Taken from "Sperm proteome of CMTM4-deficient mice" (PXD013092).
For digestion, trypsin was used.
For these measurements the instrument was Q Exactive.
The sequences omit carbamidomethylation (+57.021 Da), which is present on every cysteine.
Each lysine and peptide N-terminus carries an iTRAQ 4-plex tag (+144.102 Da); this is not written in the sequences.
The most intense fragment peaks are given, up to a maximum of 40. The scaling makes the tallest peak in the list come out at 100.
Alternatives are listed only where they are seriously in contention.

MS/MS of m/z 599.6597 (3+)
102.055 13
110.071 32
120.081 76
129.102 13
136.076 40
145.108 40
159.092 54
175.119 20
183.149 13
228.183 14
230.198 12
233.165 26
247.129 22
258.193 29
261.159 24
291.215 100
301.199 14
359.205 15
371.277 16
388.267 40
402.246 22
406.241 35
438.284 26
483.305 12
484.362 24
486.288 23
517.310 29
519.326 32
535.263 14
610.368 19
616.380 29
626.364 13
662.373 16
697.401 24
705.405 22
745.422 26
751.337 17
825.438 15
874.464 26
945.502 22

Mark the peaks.
102.06: immonium E
120.08: immonium F
145.11: intact tag
159.09: immonium W
291.22: y1
406.24: y2
517.31: b4
519.33: y3
616.38: b5
705.41: y4
745.42: b6
874.46: b7
945.50: b8

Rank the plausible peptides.
TGTLVEEAFWIDK
Match confidence: 0.99

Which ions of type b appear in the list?
b4, b5, b6, b7 and b8.